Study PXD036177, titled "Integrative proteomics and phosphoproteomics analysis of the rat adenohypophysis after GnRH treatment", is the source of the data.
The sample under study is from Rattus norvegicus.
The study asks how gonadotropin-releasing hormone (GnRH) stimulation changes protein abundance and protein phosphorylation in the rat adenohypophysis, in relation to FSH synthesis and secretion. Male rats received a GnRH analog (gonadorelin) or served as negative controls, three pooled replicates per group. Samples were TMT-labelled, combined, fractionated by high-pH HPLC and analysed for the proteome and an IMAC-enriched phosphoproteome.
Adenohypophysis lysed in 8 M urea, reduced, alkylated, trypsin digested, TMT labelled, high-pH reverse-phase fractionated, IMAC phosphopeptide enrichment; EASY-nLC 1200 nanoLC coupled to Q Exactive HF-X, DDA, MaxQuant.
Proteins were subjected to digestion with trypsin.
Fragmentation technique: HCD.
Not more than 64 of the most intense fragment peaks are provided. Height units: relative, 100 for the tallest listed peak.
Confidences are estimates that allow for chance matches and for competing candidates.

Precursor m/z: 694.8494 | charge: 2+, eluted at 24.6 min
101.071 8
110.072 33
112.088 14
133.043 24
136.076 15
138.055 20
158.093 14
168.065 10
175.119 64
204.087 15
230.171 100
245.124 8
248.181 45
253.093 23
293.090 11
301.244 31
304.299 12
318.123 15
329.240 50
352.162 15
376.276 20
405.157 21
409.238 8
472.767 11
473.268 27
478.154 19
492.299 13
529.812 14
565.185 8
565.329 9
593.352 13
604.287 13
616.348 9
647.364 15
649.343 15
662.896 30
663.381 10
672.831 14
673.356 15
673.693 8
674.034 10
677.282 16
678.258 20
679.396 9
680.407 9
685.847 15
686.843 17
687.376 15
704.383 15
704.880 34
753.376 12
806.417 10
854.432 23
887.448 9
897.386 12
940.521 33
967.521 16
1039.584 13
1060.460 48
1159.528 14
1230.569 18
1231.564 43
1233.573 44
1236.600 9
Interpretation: [TMT6plex]-VYTC[Carbamidomethyl]TIC[Carbamidomethyl]SR
ID confidence: 99%
Modified residues: a TMT 6/10/11-plex tag on the N-terminus, carbamidomethylation on C4 and carbamidomethylation on C7
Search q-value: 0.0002
Order not shown by the fragments: C7-S8
Labelled peaks: 230.17: intact tag, 175.12: y_1, 329.24: b_1, 1060.46: y_8, 301.24: a_1, 133.04: immonium C(cam), 854.43: b_5, 405.16: y_3-NH3, 967.52: b_6, 685.85: precursor-H2O(2+), 136.08: immonium Y, 112.09: immonium R-NH3, 158.09: y_1-NH3, 593.35: b_3, 492.30: b_2, 897.39: y_7, 753.38: b_4, 245.12: y_2-NH3